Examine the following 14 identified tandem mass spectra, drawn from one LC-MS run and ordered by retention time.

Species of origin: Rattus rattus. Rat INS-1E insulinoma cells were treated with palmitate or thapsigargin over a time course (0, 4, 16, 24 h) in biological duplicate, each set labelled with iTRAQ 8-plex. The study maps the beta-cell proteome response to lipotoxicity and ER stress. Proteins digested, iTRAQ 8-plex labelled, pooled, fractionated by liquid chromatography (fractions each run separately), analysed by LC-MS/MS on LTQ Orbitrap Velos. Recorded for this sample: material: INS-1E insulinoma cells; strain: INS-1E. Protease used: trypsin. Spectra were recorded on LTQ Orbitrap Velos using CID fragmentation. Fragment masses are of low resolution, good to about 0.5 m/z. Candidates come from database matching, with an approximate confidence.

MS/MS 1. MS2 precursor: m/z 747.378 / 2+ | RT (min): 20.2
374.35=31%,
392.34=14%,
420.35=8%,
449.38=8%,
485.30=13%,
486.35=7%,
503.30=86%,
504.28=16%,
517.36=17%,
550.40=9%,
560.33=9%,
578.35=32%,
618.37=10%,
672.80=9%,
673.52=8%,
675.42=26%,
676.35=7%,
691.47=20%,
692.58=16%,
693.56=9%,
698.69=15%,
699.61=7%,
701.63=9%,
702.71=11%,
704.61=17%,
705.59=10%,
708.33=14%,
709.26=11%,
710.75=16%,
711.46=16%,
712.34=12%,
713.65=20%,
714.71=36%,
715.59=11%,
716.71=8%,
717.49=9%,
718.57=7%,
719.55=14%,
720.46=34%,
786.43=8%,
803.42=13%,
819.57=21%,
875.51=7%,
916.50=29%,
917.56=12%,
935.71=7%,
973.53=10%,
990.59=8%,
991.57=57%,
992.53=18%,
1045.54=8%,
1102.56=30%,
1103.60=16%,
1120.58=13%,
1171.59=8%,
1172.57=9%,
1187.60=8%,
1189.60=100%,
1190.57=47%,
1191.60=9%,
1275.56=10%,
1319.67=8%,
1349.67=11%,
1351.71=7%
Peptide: (itraq8)-SGELQGDEAQR
Match confidence: confident, 99%
Explained intensity: 47%
Peak assignments:
ion	m/z
y3	374.35
b1	392.34
b2	449.38
y4-H2O	485.30
y4	503.30
y4 M+1	504.28
a3	550.40
b3-H2O	560.33
b3	578.35
y5	618.37
b4-H2O	673.52
y6	675.42
y6 M+1	676.35
b4	691.47
y7-NH3	786.43
y7	803.42
b5	819.57
y8	916.50
y8 M+1	917.56
b7-H2O	973.53
b7	991.57
b7 M+1	992.53
y9	1045.54
y10	1102.56
b8	1120.58
b10	1319.67

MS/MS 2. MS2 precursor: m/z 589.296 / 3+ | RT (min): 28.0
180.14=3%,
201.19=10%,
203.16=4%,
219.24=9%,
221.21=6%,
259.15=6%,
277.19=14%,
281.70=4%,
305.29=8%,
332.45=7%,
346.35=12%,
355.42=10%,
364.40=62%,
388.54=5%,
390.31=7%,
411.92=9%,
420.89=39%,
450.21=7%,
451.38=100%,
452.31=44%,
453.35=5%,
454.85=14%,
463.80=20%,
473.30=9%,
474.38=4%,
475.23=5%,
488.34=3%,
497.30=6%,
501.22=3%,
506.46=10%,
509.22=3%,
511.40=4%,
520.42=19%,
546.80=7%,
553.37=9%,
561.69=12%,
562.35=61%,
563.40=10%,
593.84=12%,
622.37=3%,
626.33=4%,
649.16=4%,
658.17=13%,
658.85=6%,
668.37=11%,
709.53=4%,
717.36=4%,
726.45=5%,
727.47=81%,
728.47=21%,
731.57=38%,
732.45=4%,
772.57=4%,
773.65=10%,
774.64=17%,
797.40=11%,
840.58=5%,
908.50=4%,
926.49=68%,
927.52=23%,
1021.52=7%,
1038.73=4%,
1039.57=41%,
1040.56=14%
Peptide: (itraq8)-M(ox)TDEEIM(ox)EK(itraq8)
Match confidence: confident, 99%
Explained intensity: 62%
Peak assignments:
ion	m/z
b2++	277.19
y3++	364.40
b4-H2O++	390.31
y4-H2O++	411.92
y4++	420.89
y1	451.38
b5-H2O++	454.85
b5++	463.80
b6-H2O++	511.40
b6++	520.42
b2	553.37
b7++	593.84
y8++ or b8++	658.17
b3	668.37
y3-H2O	709.53
y3	727.47
y3 M+1	728.47
b4	797.40
y4	840.58
b5-H2O	908.50
b5	926.49
b5 M+1	927.52
b6-H2O	1021.52
b6	1039.57
b6 M+1	1040.56

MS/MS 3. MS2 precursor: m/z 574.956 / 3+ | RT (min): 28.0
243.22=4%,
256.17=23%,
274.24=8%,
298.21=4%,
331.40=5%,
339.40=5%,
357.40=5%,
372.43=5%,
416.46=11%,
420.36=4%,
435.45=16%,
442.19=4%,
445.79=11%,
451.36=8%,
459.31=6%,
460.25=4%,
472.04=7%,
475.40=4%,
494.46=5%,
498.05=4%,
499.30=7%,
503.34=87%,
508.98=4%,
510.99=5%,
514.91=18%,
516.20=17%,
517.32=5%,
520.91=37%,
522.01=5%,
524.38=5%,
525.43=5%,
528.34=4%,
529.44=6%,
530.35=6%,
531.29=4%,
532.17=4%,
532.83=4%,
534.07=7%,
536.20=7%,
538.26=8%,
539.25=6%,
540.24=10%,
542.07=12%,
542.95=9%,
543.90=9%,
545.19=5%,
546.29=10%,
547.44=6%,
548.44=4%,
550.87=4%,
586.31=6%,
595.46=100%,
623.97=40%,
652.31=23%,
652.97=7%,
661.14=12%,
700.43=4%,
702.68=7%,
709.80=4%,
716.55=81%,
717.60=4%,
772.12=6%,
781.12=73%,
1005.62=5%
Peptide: (itraq8)-RAESAADLAGGQEGS
Match confidence: confident, 99%
Explained intensity: 55%
Peak assignments:
ion	m/z
y3-H2O	274.24
b6++	445.79
b7++	503.34
y6-H2O	516.20
y6-H2O M+1	517.32
y6	534.07
b9++	595.46
b10++	623.97
b11++	652.31
b12++	716.55
b13++	781.12
b7	1005.62

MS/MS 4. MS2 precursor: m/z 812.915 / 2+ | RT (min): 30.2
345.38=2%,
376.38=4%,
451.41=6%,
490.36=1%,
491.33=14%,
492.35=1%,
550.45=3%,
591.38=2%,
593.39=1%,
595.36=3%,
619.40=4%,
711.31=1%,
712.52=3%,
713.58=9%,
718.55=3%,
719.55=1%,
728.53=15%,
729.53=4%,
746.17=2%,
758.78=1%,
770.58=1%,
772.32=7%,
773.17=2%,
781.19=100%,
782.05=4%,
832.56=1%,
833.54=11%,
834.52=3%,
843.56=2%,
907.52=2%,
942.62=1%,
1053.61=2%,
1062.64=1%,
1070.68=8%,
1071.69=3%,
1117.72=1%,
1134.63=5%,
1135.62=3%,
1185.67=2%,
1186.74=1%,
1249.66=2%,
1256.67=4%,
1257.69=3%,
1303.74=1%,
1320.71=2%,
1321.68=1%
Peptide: (itraq8)-ADQVDTQQLM(ox)R
Match confidence: fairly confident, 90%
Explained intensity: 22%
Peak assignments:
ion	m/z
b1	376.38
b2	491.33
b2 M+1	492.35
a3	591.38
b3	619.40
b4	718.55
b4 M+1	719.55
b5	833.54
b5 M+1	834.52
b7	1062.64
y9	1134.63
y9 M+1	1135.62
y10	1249.66
b9	1303.74

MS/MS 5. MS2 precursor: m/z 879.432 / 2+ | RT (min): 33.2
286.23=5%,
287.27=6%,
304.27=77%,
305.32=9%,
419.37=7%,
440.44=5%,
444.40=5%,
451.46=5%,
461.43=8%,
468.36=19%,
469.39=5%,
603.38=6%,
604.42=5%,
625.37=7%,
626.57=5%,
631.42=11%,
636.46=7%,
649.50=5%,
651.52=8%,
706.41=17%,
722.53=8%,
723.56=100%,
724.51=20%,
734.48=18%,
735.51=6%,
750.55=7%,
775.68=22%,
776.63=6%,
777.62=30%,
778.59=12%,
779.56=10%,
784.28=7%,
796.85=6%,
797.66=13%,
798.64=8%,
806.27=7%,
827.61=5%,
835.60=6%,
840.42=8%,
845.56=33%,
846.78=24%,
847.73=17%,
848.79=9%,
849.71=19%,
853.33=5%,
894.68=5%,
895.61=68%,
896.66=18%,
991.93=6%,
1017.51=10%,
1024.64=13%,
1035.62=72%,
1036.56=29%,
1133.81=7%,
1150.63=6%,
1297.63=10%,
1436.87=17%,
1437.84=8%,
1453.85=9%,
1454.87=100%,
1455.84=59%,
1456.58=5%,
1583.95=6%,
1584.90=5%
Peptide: (itraq8)-RFDGDELTTDER
Match confidence: confident, 99%
Explained intensity: 67%
Peak assignments:
ion	m/z
y2-H2O	286.23
y2-NH3	287.27
y2	304.27
y3	419.37
b1	461.43
y5-H2O	603.38
y11++	649.50
b3-NH3	706.41
b3	723.56
b3 M+1	724.51
y6	734.48
y6 M+1	735.51
y7-H2O	845.56
b5	895.61
b5 M+1	896.66
y9-H2O	1017.51
b6	1024.64
y9	1035.62
y9 M+1	1036.56
y10	1150.63
y11	1297.63
b10-H2O	1436.87
b10	1454.87
b10 M+1	1455.84
b11	1583.95
b11 M+1	1584.90

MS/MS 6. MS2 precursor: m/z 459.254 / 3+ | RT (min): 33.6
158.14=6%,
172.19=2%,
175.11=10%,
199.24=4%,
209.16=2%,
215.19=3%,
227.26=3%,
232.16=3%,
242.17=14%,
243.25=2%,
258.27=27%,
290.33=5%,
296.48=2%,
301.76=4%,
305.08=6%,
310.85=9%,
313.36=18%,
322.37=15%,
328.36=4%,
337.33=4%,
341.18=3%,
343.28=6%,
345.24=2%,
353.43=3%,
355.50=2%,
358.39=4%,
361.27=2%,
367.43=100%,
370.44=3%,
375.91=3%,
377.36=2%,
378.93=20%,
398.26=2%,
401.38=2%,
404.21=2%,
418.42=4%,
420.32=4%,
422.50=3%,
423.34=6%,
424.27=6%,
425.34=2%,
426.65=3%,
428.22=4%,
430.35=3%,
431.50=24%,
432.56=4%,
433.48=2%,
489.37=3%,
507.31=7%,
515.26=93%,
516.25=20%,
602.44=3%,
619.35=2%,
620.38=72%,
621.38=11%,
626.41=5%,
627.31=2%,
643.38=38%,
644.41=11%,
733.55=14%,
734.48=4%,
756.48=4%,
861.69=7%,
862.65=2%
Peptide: (itraq8)-DSLIQPQDR
Match confidence: confident, 99%
Explained intensity: 79%
Peak assignments:
ion	m/z
y1-NH3	158.14
y1	175.11
y4++	258.27
y2	290.33
b3++	310.85
y5-H2O++	313.36
y5++	322.37
b4++	367.43
y6++	378.93
b1	420.32
b5++	431.50
b2-H2O	489.37
b2	507.31
y4	515.26
y4 M+1	516.25
b3-H2O	602.44
b3	620.38
b3 M+1	621.38
y5	643.38
y5 M+1	644.41
b4	733.55
b4 M+1	734.48
y6	756.48

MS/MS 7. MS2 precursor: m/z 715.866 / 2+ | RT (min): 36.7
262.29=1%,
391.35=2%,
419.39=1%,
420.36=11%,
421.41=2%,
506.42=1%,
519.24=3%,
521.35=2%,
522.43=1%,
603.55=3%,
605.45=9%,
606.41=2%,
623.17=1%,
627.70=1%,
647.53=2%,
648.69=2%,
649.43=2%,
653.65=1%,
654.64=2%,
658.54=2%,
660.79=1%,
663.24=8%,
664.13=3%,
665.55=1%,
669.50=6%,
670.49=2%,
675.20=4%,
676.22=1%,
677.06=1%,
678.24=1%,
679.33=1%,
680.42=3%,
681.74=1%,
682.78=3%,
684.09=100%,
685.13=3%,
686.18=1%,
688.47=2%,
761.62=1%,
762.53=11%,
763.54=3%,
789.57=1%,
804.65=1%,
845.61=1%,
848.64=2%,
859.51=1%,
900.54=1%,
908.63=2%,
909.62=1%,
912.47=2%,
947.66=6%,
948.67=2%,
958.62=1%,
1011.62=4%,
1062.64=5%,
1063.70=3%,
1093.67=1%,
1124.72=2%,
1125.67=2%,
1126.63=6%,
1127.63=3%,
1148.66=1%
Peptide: (itraq8)-DVQDM(ox)LAYR
Match confidence: fairly confident, 90%
Explained intensity: 16%
Peak assignments:
ion	m/z
b1	420.36
b1 M+1	421.41
b3	647.53
y5	669.50
y5 M+1	670.49
b4	762.53
b4 M+1	763.54
y8	1011.62

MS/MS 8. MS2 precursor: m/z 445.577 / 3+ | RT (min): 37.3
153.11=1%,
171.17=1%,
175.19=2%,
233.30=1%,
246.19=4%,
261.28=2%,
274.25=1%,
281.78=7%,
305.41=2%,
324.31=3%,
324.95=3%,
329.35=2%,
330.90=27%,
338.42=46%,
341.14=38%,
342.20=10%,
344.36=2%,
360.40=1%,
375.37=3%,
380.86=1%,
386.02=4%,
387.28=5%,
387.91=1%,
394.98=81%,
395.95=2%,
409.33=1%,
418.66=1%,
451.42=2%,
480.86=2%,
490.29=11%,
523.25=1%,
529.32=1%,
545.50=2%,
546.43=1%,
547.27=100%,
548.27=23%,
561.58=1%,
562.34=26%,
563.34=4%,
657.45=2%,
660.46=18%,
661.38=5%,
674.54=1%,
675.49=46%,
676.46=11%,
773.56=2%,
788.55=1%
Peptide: (itraq8)-EQILGDEAR
Match confidence: confident, 99%
Explained intensity: 82%
Peak assignments:
ion	m/z
y2	246.19
b2++	281.78
y6++	330.90
b3++	338.42
y3	375.37
b4-H2O++	386.02
y7++	387.28
b4++	394.98
y4	490.29
y5	547.27
y5 M+1	548.27
b2	562.34
b2 M+1	563.34
y6	660.46
y6 M+1	661.38
b3	675.49
b3 M+1	676.46
b4	788.55

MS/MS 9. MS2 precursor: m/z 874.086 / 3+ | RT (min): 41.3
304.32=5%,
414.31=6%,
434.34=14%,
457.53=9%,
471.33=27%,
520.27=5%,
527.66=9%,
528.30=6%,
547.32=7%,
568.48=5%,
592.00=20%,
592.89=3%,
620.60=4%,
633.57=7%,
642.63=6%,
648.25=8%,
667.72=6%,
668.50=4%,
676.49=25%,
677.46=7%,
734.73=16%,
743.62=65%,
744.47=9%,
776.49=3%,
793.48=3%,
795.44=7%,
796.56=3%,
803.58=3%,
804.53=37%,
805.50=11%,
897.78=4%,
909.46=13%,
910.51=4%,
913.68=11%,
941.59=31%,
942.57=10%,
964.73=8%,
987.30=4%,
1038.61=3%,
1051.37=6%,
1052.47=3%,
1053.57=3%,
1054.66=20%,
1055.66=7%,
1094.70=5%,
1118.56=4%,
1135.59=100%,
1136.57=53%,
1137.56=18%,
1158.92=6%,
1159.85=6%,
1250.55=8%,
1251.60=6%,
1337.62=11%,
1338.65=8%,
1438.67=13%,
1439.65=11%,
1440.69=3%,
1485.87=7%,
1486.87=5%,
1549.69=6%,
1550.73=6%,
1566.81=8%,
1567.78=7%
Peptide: (itraq8)-ELEQHIQTSDPENFQSEER
Match confidence: confident, 99%
Explained intensity: 83%
Peak assignments:
ion	m/z
y2	304.32
b1	434.34
b5++	471.33
y4	520.27
b2	547.32
y9++	568.48
b7++	592.00
y5	648.25
b3	676.49
b3 M+1	677.46
b10-H2O++	734.73
b10++	743.62
a4	776.49
y6	795.44
y6 M+1	796.56
b4	804.53
b4 M+1	805.50
y7	909.46
y7 M+1	910.51
b13++	913.68
b5	941.59
b5 M+1	942.57
b14++	987.30
y8	1038.61
b15++	1051.37
b6	1054.66
b6 M+1	1055.66
y9-NH3	1118.56
y9	1135.59
y9 M+1	1136.57
y10	1250.55
y10 M+1	1251.60
y11	1337.62
y11 M+1	1338.65
y12	1438.67
y12 M+1	1439.65
b10	1485.87
b10 M+1	1486.87
y13-NH3	1549.69
y13-NH3 M+1	1550.73
y13	1566.81
y13 M+1	1567.78

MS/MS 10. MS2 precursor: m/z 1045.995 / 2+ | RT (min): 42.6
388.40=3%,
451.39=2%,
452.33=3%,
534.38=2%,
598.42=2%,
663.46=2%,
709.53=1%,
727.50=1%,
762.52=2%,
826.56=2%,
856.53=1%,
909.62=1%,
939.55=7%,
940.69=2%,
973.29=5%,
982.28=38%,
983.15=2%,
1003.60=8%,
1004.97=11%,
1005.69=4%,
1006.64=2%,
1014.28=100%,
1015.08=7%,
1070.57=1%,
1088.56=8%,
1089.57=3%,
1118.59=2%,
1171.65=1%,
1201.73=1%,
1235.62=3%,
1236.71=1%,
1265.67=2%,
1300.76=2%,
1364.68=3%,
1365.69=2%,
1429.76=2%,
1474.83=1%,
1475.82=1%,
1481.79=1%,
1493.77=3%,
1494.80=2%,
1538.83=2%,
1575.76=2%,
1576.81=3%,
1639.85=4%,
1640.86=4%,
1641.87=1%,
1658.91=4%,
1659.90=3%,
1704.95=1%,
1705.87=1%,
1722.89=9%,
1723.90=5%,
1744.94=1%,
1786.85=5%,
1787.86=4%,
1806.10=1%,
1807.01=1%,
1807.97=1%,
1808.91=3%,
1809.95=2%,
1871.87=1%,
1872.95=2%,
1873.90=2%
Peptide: (itraq8)-M(ox)TGSEFDFEEM(ox)K(itraq8)
Match confidence: fairly confident, 90%
Explained intensity: 20%
Peak assignments:
ion	m/z
y1	451.39
b1	452.33
y2	598.42
y3	727.50
b5	826.56
y4	856.53
y5	1003.60
b7-H2O	1070.57
b7	1088.56
b7 M+1	1089.57
y6	1118.59
b8	1235.62
b8 M+1	1236.71
y7	1265.67
b9	1364.68
b9 M+1	1365.69
b10	1493.77
b10 M+1	1494.80
y10	1538.83
y11	1639.85
b11	1640.86
b11 M+1	1641.87

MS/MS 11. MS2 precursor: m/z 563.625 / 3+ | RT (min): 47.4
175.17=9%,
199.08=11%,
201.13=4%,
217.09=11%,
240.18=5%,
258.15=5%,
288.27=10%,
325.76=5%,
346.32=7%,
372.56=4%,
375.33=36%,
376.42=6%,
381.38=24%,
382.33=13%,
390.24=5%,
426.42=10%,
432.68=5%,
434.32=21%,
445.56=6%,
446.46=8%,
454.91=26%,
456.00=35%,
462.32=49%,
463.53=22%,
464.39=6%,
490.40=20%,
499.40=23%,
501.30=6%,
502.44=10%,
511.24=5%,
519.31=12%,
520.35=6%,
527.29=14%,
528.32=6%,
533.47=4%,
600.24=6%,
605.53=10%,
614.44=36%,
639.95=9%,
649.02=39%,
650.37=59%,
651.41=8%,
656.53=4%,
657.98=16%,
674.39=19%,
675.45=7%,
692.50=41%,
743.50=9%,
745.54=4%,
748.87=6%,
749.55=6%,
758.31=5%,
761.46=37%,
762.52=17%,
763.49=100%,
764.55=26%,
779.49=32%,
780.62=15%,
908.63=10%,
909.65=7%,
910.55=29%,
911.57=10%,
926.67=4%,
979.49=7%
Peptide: (itraq8)-ETDLFSETSSIR
Match confidence: confident, 99%
Explained intensity: 70%
Peak assignments:
ion	m/z
y1	175.17
y2	288.27
y3	375.33
y3 M+1	376.42
y7-H2O++	381.38
y7++	390.24
b1	434.32
y8-H2O++	454.91
b5++	456.00
y4	462.32
b6-H2O++	490.40
b6++	499.40
b8-H2O++	605.53
b8++	614.44
b9-H2O++	649.02
b3	650.37
b3 M+1	651.41
b9++	657.98
y6-H2O	674.39
y6-H2O M+1	675.45
y6	692.50
b4-H2O	745.54
b4	763.49
b4 M+1	764.55
y7	779.49
y7 M+1	780.62
b5	910.55
b5 M+1	911.57

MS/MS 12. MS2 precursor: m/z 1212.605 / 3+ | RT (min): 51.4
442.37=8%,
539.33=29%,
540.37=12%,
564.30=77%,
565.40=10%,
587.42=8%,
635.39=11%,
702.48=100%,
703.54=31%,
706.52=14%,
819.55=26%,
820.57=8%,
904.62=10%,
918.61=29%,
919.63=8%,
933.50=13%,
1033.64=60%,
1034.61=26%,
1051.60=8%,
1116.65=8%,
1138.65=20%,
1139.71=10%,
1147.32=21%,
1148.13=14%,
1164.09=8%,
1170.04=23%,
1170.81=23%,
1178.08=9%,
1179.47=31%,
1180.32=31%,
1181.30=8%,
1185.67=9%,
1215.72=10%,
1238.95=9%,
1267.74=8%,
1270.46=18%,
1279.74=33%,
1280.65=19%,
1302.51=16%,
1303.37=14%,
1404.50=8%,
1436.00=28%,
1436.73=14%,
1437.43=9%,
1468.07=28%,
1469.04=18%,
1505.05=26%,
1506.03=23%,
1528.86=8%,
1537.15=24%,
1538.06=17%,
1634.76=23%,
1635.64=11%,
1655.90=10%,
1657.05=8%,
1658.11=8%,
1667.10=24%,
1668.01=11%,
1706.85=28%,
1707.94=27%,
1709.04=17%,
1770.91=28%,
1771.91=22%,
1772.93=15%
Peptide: (itraq8)-SGDAAIVDM(ox)VPGK(itraq8)PM(ox)C(cam)VESFSDYPPLGR
Match confidence: confident, 99%
Explained intensity: 55%
Peak assignments:
ion	m/z
y4	442.37
y5	539.33
y5 M+1	540.37
b3	564.30
b3 M+1	565.40
b4	635.39
y6	702.48
y6 M+1	703.54
b5	706.52
b6	819.55
b6 M+1	820.57
y8	904.62
b7	918.61
b7 M+1	919.63
b13++	933.50
b8	1033.64
y9	1051.60
y10	1138.65
y10 M+1	1139.71
y18++	1179.47
y11	1267.74
b10	1279.74
b10 M+1	1280.65
y20++	1302.51
b22++	1468.07
y25++	1537.15
y15	1770.91
y15 M+1	1771.91

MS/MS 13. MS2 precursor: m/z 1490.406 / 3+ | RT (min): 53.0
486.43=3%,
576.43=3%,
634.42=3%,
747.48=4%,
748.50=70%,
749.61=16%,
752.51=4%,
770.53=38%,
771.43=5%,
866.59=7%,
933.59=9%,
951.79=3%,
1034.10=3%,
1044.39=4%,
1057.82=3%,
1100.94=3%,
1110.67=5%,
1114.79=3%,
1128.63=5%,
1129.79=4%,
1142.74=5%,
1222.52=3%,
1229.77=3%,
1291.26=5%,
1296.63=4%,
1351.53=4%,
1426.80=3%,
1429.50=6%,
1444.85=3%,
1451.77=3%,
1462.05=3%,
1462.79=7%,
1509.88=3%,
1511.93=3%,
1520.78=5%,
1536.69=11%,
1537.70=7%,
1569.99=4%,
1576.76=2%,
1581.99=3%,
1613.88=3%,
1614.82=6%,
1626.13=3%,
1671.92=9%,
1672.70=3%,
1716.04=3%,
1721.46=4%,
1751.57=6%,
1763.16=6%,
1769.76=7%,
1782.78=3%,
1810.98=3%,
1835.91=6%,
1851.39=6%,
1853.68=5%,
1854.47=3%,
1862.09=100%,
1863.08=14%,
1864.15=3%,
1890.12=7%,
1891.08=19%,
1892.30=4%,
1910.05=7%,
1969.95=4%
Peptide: (itraq8)-VQTDPPSVPIC(cam)DLYPNGVFPK(itraq8)GQEC(cam)EYPPTQDGR
Match confidence: fairly confident, 90%
Explained intensity: 38%
Peak assignments:
ion	m/z
y5	576.43
b4	748.50
b4 M+1	749.61
y7-H2O	752.51
y7	770.53
y7 M+1	771.43
y8	933.59
b8-H2O	1110.67
b8	1128.63
b8 M+1	1129.79
y10	1222.52
y11	1351.53
y13	1536.69
y13 M+1	1537.70
b12	1613.88
b14	1890.12

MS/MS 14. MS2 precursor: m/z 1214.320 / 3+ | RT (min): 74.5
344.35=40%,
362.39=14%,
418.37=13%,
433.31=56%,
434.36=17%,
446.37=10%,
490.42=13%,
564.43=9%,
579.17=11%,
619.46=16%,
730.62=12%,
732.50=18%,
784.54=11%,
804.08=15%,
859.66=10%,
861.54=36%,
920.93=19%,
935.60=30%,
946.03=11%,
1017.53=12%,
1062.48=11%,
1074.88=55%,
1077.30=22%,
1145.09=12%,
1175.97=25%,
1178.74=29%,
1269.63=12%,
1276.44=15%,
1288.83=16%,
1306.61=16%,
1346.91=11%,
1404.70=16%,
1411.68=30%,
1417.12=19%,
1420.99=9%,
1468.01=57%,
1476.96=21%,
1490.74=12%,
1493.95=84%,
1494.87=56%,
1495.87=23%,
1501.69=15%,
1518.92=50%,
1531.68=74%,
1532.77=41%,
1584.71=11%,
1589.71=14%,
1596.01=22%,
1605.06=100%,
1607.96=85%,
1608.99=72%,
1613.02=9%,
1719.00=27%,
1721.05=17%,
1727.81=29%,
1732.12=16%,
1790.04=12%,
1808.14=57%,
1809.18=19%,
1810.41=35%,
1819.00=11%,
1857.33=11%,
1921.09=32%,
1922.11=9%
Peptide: (itraq8)-LSREEGTSLSLENLSLNPYEGLLLQFPFVA
Match confidence: fairly confident, 90%
Explained intensity: 49%
Peak assignments:
ion	m/z
b1	418.37
y4	433.31
y4 M+1	434.36
b12++	804.08
b16++	1017.53
b17++	1074.88
b20++	1269.63
b21-H2O++	1288.83
b10-H2O	1346.91
y13	1493.95
y13 M+1	1494.87
b25++	1531.68
b26-H2O++	1596.01
b26++	1605.06
y14	1607.96
y14 M+1	1608.99
y15 or b13	1721.05
y16-H2O	1790.04
y16	1808.14
y16 M+1	1809.18
y17 or b15	1921.09